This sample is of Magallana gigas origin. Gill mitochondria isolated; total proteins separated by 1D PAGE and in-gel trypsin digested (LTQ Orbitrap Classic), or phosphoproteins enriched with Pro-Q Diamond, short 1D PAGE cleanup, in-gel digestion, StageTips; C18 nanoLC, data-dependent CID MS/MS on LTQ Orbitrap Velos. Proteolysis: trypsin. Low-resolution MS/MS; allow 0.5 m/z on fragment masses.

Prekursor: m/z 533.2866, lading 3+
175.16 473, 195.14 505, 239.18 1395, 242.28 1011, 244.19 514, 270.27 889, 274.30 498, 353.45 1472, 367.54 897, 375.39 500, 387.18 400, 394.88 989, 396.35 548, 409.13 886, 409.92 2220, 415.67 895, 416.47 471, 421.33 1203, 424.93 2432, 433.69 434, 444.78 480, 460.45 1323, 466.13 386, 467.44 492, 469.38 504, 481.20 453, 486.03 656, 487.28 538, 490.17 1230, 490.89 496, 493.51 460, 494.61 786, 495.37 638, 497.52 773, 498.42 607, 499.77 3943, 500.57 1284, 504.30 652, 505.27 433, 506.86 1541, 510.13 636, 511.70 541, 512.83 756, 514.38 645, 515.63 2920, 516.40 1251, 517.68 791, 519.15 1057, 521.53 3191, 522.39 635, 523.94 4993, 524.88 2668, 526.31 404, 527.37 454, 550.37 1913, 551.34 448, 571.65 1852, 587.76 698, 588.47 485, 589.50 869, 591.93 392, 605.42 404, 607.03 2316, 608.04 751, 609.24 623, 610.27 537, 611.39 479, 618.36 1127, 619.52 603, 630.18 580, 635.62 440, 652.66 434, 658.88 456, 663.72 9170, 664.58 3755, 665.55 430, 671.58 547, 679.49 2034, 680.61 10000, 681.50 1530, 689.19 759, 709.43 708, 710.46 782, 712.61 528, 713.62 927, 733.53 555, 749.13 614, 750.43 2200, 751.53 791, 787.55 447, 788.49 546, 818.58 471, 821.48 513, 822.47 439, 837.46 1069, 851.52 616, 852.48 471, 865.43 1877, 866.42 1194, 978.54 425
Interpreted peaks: 680.61: y12++; 499.77: y13+++; 521.53: b5; 424.93: b8++; 750.43: y6; 679.49: y5; 550.37: y4; 865.43: y7; 239.18: b2; 460.45: b9++; 490.17: y8++; 421.33: y3; 866.42: y7 iso1; 367.54: b7++; 589.50: b11++; 751.53: y6 iso1; 504.30: b5-NH3; 522.39: b5 iso1; 733.53: b7; 274.30: y2; 175.16: y1; 551.34: y4 iso1; 978.54: y8
Suggested sequence: THGKPVLDAEEFVR - very likely, 90%
Molecular formula: C71H112N20O22
Error: +7.5 ppm
Intensity explained: 35%
Bond coverage: 11 of 13
Observed mass: 1596.838 Da
Order not fixed by the main ion series: G3-P5